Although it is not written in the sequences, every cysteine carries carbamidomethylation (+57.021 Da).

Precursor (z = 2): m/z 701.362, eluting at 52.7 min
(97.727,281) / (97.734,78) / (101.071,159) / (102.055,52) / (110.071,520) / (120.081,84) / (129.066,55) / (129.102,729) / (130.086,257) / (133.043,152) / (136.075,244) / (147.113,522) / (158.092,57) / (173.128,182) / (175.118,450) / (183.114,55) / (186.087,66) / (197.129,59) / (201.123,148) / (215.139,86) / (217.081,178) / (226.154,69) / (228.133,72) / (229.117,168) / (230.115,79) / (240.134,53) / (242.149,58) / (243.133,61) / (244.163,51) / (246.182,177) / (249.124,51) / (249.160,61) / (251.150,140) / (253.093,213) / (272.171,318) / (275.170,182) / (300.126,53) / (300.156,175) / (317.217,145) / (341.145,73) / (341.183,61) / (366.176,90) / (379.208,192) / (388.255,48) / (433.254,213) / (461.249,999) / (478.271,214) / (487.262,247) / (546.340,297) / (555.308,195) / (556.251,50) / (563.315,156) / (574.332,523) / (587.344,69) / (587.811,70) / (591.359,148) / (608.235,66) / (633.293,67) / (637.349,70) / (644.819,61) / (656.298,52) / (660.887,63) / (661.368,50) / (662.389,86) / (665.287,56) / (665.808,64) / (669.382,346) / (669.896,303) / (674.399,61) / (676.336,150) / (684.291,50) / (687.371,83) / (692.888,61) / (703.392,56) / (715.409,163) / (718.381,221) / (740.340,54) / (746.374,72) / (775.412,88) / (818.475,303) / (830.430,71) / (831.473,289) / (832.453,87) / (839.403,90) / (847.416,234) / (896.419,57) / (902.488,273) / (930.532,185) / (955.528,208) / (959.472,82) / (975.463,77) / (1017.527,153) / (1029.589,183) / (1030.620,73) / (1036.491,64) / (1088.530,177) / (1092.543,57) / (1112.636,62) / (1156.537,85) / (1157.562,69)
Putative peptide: IDAM[+15.9949]HGVVGPYVK
Match confidence: 0.99
PTMs: oxidation on M4 | Calculated mass: 1400.7122 Da | Matched intensity: 30% | Bonds covered: 10 of 12
Labelled peaks: 129.102 is y1-H2O+, 147.113 is y1+, 110.071 is imm. H, 818.475 is y8+, 130.086 is y1-NH3+, 136.075 is imm. Y, 478.271 is y9++, 955.528 is y9+, 246.182 is y2+, 300.156 is b3+, 229.117 is b2+, 563.315 is y5+, 676.336 is b7-CH4SO+, 201.123 is a2+, 839.403 is b8+, 775.412 is b8-CH4SO+, 662.389 is y6+, 1156.537 is b11+, 975.463 is b10-H2O+, 644.819 is y12++, 896.419 is b9+, 1092.543 is b11-CH4SO+, 740.340 is b7+

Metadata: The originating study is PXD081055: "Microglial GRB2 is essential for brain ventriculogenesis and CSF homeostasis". Sample source (organism): Mus musculus. Sample details: material: whole brain; genotype: microglia-specific Grb2 knockout (Cx3cr1-Cre Grb2 fl/fl); health: hydrocephalus. Proteins were subjected to digestion with trypsin. Recorded with HCD fragmentation (instrument: Q Exactive Plus).